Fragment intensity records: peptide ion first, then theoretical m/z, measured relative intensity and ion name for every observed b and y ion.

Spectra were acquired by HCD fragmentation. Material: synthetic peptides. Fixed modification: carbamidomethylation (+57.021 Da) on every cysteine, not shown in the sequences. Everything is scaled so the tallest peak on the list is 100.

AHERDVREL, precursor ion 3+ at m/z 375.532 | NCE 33
132.102 : 7.1 y(1)
209.103 : 34.1 b(2)
247.627 : 1.2 b(4)++
305.141 : 5.9 b(5)++
394.225 : 18.8 y(6)++
417.246 : 11.8 y(3)
432.725 : 2.4 b(7)++
458.746 : 100.0 y(7)++
516.314 : 48.2 y(4)
527.275 : 65.9 y(8)++
631.341 : 17.6 y(5)

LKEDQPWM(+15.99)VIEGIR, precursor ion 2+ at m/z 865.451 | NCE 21
175.119 : 7.0 y(1)
242.186 : 7.0 b(2)
345.224 : 7.0 y(3)
371.229 : 6.0 b(3)
474.267 : 7.0 y(4)
486.256 : 16.0 b(4)
587.351 : 4.0 y(5)
614.314 : 17.0 b(5)
622.826 : 2.0 y(10)++
686.420 : 4.0 y(6)
744.861 : 4.0 y(12)++
808.909 : 7.0 y(13)++
833.455 : 100.0 y(7)
1019.534 : 2.0 y(8)
1044.482 : 3.0 b(8)
1116.587 : 35.0 y(9)
1143.550 : 3.0 b(9)
1244.646 : 13.0 y(10)
1256.634 : 4.0 b(10)
1359.673 : 8.0 y(11)
1385.677 : 6.0 b(11)
1488.715 : 11.0 y(12)
1555.782 : 5.0 b(13)

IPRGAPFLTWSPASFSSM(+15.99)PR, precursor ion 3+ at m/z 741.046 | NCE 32
175.119 : 3.0 y(1)
211.144 : 3.0 b(2)
272.172 : 15.0 y(2)
367.245 : 2.0 b(3)
370.216 : 5.0 b(7)++
419.207 : 2.0 y(3)
426.758 : 6.0 b(8)++
477.282 : 10.0 b(9)++
495.304 : 6.0 b(5)
498.234 : 45.0 y(9)++
506.239 : 9.0 y(4)
541.750 : 8.0 y(10)++
570.322 : 3.0 b(10)++
593.271 : 26.0 y(5)
613.838 : 7.0 b(11)++
662.364 : 2.0 b(12)++
739.425 : 33.0 b(7)
740.340 : 16.0 y(6)
827.372 : 42.0 y(7)
852.509 : 33.0 b(8)
898.409 : 26.0 y(8)
953.557 : 54.0 b(9)
995.461 : 100.0 y(9)
1005.996 : 2.0 y(18)++
1082.494 : 34.0 y(10)
1139.636 : 11.0 b(10)
1226.668 : 27.0 b(11)
1268.573 : 8.0 y(11)
1369.620 : 4.0 y(12)

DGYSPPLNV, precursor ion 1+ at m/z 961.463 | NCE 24
442.266 : 2.0 y(4)
520.204 : 4.0 b(5)
539.319 : 100.0 y(5)
617.257 : 1.0 b(6)
626.351 : 15.0 y(6)
730.341 : 9.0 b(7)
844.384 : 10.0 b(8)

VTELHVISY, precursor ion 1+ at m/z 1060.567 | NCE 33
182.081 : 2.0 y(1)
201.123 : 6.0 b(2)
269.113 : 1.0 y(2)
330.166 : 13.0 b(3)
443.250 : 9.0 b(4)
580.309 : 100.0 b(5)
618.325 : 9.0 y(5)
679.377 : 77.0 b(6)
731.409 : 1.0 y(6)
792.461 : 20.0 b(7)
879.493 : 4.0 b(8)